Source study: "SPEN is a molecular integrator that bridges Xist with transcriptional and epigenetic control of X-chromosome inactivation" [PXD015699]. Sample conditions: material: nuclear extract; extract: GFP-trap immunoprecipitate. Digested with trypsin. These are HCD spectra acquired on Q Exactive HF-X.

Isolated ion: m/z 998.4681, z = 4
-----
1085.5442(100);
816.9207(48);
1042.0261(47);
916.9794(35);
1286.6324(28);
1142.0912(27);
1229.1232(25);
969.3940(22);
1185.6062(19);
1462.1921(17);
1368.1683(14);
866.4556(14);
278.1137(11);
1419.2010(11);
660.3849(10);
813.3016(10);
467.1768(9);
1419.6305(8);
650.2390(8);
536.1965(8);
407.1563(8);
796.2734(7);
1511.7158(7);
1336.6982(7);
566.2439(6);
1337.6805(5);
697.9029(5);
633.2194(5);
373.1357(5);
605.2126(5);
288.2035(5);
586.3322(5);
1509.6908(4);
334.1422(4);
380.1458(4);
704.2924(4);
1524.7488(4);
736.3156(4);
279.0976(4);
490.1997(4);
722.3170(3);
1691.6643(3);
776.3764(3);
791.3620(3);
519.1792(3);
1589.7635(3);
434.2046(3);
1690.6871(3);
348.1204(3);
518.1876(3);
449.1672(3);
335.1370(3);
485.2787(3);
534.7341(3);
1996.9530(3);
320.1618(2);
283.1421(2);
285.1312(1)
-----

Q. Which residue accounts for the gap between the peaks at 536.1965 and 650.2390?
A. Here the gap is 114.0425, a match for asparagine (N) with its residue mass of 114.0429.

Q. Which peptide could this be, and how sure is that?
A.
#1 YNEENYGVVSTYDSSLSSYTVPLERDNSEEFLKR [98%]

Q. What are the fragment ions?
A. 278.1137 [b2], 279.0976 [internal YD], 320.1618 [internal YGV], 335.1370 [internal NYG], 373.1357 [internal NEE], 380.1458 [internal TYD], 407.1563 [b3], 434.2046 [internal NYGV], 467.1768 [internal STYD], 518.1876 [b4-H2O], 519.1792 [b4-NH3], 536.1965 [b4], 633.2194 [b5-NH3], 650.2390 [b5], 796.2734 [b6-NH3], 813.3016 [b6], 816.9207 [y13(2+)], 866.4556 [y14(2+)], 916.9794 [y15(2+)], 969.3940 [b8], 1042.0261 [y17(2+)], 1085.5442 [y18(2+)], 1142.0912 [y19(2+)], 1185.6062 [y20(2+)], 1229.1232 [y21(2+)], 1286.6324 [y22(2+)], 1368.1683 [y23(2+)], 1419.6305 [b12], 1462.1921 [y25(2+)], 1511.7158 [y26(2+)], 1589.7635 [y28(2+)], 1690.6871 [b15-H2O], 1691.6643 [b15-NH3]

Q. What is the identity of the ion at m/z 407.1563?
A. The peak at m/z 407.1563 is assigned to b3, which represents the first 3 residues (YNE), charge 1+.

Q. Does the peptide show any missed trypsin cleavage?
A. Yes; the enzyme missed 2, after R25 and K33.

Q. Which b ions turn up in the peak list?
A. b2, b3, b4, b5, b6, b8 and b12.

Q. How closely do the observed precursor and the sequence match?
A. Calculation gives m/z 998.4684, hence an error of -0.3 ppm.